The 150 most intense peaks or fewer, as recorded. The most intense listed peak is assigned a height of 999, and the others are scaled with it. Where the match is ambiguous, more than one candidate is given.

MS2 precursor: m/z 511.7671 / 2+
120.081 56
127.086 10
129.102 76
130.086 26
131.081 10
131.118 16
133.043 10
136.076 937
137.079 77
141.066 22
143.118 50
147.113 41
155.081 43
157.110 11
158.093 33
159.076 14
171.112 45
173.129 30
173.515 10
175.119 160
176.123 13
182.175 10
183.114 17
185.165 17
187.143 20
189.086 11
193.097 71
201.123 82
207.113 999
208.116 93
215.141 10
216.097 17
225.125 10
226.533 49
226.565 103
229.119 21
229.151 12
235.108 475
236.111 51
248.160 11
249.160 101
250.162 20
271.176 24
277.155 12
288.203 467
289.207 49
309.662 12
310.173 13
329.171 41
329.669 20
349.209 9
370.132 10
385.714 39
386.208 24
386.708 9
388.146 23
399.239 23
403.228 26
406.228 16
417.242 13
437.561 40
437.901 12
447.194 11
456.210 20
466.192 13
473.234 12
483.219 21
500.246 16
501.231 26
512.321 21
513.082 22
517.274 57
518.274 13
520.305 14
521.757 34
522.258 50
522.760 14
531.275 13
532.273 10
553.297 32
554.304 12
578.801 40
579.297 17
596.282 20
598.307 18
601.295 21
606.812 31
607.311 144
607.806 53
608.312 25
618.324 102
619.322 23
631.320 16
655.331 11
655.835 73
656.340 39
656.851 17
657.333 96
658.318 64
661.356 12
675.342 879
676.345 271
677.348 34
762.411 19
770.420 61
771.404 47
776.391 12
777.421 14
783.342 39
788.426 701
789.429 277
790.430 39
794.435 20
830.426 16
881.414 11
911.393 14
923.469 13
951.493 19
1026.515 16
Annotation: y1 (175.12) | y2 (288.20) | y3 (403.23) | y4 (517.27) | y5 (618.32) | y5^2 (309.66) | y6 (675.34) | y7 (788.43) | y8 (951.49) | b2 (235.11) | y1-18 (157.11) | y1-17 (158.09) | y2-17 (271.18) | y4-17 (500.25) | y5-17 (601.30) | y6-18 (657.33) | y6-17 (658.32) | y6-18^2 (329.17) | y7-18 (770.42) | y7-17 (771.40) | y7-18^2 (385.71) | a2 (207.11) | internal GT-28 (131.08) | internal GT-18 (141.07) | internal LG-28 (143.12) | internal GT (159.08) | internal LG (171.11) | internal DL-28 (201.12) | internal TN (216.10) | internal DL (229.12) | internal YL-28 (249.16) | internal YL (277.16) | internal GTND (388.15) | imm(Y) (136.08) | imm(Y) iso1 (137.08) | y1 iso1 (176.12) | a2 iso1 (208.12) | b2 iso1 (236.11) | internal YL-28 iso1 (250.16) | y2 iso1 (289.21) | y6-18^2 iso1 (329.67) | y4 iso1 (518.27) | y6 iso1 (676.35) | y6 iso2 (677.35) | y7 iso1 (789.43) | y7 iso2 (790.43)
Top hit: AYLGTNDLR
Match probability: 99%
Mods: none | Calculated mass: 1021.5193 Da | Mass error: +0.4 ppm | Explained intensity: 78% | Cleavages seen: 8 of 8 | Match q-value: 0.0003 | Residues whose order the peaks leave open: none

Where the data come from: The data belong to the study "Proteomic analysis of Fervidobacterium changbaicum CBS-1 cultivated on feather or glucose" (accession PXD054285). Organism(s): Fervidobacterium changbaicum. Experimental condition: strain: CBS-1; genome: CP026721. Digestion of the proteins employed trypsin. Acquisition instrument: Orbitrap Exploris 480.